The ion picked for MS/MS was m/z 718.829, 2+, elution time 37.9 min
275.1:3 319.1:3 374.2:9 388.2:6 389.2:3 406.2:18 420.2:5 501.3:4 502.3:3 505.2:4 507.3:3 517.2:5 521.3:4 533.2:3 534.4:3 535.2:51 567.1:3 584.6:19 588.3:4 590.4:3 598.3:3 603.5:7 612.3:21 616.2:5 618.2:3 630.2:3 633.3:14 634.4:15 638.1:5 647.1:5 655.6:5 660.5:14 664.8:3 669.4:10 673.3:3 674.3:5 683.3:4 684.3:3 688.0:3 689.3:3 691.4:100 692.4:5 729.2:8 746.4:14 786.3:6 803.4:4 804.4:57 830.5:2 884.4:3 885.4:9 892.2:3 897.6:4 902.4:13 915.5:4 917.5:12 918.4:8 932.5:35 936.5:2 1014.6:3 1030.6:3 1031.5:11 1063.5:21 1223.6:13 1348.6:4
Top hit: VNC(cam)MQLGVESSGR
Est. probability: 99%
Chemical formula: C56H97N19O21S2; Order taken from the database: S11-R13
Peak identities:
- y3, 319.1
- b3, 374.2
- y4-H2O, 388.2
- y4, 406.2
- b4, 505.2
- y5-H2O, 517.2
- y5, 535.2
- y11++, 612.3
- b5, 633.3
- y6, 634.4
- y12-H2O++, 660.5
- y12++, 669.4
- y7-H2O, 673.3
- y7-NH3, 674.3
- y7, 691.4
- y7 isotope, 692.4
- b6, 746.4
- b7-NH3, 786.3
- b7, 803.4
- y8, 804.4
- b8-H2O, 884.4
- b8-NH3, 885.4
- b8, 902.4
- y9-NH3, 915.5
- y9, 932.5
- b9, 1031.5
- y10, 1063.5
- y11, 1223.6

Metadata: The study's record names Mus musculus and Rattus norvegicus. Sample conditions: method: Orbitrap Elite, nanoLC-MS/MS, CID top-10, positive; genotype: wild type; treatment: affinity purification with anti-His-tag antibody. Peptides were generated by digestion with trypsin. The data were collected using CID fragmentation. MS2 resolution: low (0.5 m/z tolerance).